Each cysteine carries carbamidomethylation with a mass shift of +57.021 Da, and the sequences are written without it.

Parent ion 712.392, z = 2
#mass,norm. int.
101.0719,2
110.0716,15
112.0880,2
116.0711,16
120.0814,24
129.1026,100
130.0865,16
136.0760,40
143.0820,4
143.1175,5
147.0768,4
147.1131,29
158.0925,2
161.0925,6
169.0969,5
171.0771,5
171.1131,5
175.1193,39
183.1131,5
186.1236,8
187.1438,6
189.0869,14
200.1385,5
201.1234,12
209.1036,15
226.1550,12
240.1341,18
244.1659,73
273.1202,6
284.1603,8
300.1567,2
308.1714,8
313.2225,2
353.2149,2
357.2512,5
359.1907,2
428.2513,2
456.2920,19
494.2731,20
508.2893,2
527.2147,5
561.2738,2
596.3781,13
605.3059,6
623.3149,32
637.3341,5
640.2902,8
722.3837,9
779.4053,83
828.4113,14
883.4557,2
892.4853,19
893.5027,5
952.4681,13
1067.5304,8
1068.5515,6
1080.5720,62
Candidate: KALDIGDDPAALPK
ID confidence: 99%
Next best: none found
PTMs: none
Chemical formula: C63H106N16O21
Calculated monoisotopic mass: 1422.7718 Da
Explained intensity: 36%
Cleavages seen: 8 of 13
Precursor neutral mass: 1422.769 Da
Stretches of unproven order: K1-A2, G6-D8, P9-A11
Peak assignments: 147.1131 y1; 244.1659 y2; 357.2512 y3; 596.3781 y6; 883.4557 y9; 200.1385 b2; 313.2225 b3; 428.2513 b4; 828.4113 b8; 1067.5304 b11; 129.1026 y1-H2O; 130.0865 y1-NH3; 226.1550 y2-H2O; 183.1131 b2-NH3; 240.1341 PAA internal; 300.1567 ALD internal

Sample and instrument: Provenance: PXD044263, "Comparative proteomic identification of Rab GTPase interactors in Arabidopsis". The sample was obtained from Arabidopsis thaliana. The study sought candidate interactors of post-Golgi Rab GTPases in Arabidopsis roots. GFP-tagged RAB-A5c, RAB-A2a and RAB-G3f were pulled down with anti-GFP beads from crosslinked microsomes, with untagged wild-type Col-0 plants as control, about three replicates per line. Interactor lists were ranked by comparing the proteomes. Conditions of this sample: strain: Col-0; material: roots; treatment: naphthyl acetic acid; dose: 5 µM; time: 3 days after treatment (17 days growth); medium: 0.3x Murashige and Skoog, 1% sucrose, liquid; extract: anti-GFP co-immunoprecipitation of crosslinked microsomes. Enzyme used for proteolysis: trypsin. These spectra were measured on Q Exactive.